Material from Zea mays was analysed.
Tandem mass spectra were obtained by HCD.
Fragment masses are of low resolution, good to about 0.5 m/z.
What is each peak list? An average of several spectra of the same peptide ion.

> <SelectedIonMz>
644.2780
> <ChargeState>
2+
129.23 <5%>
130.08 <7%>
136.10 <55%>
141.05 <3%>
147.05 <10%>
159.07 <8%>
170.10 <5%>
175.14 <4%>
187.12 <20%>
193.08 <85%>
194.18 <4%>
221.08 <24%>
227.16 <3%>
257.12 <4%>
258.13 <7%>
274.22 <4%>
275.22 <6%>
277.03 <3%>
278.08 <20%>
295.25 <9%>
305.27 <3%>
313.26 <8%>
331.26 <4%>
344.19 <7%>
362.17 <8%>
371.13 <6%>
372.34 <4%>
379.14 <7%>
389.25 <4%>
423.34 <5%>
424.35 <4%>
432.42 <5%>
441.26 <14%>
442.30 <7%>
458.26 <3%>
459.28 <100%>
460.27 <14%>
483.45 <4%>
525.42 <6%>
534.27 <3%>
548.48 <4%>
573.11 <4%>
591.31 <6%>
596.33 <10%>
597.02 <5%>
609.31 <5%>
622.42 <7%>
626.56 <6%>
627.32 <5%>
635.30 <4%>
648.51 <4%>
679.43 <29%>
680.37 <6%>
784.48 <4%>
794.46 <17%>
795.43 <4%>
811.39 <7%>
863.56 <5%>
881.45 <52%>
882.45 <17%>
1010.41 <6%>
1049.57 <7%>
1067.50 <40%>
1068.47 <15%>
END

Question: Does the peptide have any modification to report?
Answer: Negative.

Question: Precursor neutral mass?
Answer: The expression (m/z − 1.00728) × 2 evaluates to 1286.541 Da.

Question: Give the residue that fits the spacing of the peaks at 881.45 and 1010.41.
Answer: The spacing comes out at 128.96. That corresponds to glutamate (E), residue mass 129.04.

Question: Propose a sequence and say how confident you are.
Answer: GYGESDGYPSQK
Confidence in the match: 99%

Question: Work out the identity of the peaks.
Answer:
y1-H2O 129.23
y1-NH3 130.08
immonium Y 136.10
y1 147.05
a2 193.08
b2 221.08
y2-H2O 257.12
y2-NH3 258.13
y2 275.22
b3 278.08
y3-H2O 344.19
y3 362.17
a4 379.14
b4-H2O 389.25
y4-H2O or y8 2+ 441.26
y4 459.28
y4 13C 460.27
y10 2+ 534.27
b6-H2O 591.31
b6 609.31
y5 622.42
y6 679.43
y6 13C 680.37
y7 794.46
y7 13C 795.43
b8-H2O 811.39
y8-H2O 863.56
y8 881.45
y8 13C 882.45
y9 1010.41
y10-H2O 1049.57
y10 1067.50
y10 13C 1068.47

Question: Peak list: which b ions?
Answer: b2, b3 and b6.